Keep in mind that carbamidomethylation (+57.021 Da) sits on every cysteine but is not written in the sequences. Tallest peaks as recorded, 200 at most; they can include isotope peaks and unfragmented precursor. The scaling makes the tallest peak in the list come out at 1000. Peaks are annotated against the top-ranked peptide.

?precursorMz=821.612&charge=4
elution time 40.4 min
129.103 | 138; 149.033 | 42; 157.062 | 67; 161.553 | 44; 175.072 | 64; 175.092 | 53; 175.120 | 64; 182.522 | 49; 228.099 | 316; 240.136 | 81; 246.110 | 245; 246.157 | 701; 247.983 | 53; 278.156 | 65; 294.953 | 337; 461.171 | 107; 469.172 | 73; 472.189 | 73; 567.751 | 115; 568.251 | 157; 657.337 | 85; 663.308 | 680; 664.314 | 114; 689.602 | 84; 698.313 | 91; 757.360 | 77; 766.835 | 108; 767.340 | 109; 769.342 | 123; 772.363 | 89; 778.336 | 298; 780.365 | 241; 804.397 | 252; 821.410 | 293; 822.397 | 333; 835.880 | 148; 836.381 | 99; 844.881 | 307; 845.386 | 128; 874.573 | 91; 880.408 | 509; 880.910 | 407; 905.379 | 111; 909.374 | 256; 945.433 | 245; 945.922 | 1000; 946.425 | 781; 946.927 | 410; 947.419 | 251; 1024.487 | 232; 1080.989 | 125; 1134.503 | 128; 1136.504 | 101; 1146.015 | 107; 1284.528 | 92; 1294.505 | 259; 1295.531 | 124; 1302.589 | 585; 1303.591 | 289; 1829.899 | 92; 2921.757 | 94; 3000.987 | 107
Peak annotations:
945.922	y(18)^2
946.425	y(18)^2 M+1
246.157	y(2)
663.308	y(7)
1302.589	y(13)
880.408	y(17)^2
946.927	y(18)^2 M+2
880.910	y(17)^2 M+1
228.099	b(3)-18
844.881	y(16)^2
778.336	y(8)
1303.591	y(13) M+1
1294.505	b(14)
909.374	y(9)
246.110	b(3)
780.365	y(15)^2
568.251	y(11)^2 M+1
835.880	y(16)-18^2
845.386	y(16)^2 M+1
1134.503	y(11)
1080.989	y(21)^2
567.751	y(11)^2
664.314	y(7) M+1
905.379	b(10)-18
461.171	int MAEE
1136.504	y(22)-18^2
836.381	y(16)-18^2 M+1
472.189	int PQMN[Deamidated]
157.062	b(2)-18
175.120	y(1)
175.072	b(2)
Suggested sequence: SSAMSSDGSLAENGVMAEEKPAPQMN[Deamidated]GSTGDAR
Reliability: 90%
Molecular formula: C129H211N39O55S3 | Intensity explained: 69% | Species: Homo sapiens

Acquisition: In terms of species, the sample is from Homo sapiens. For digestion, trypsin was used. Fragmentation = HCD.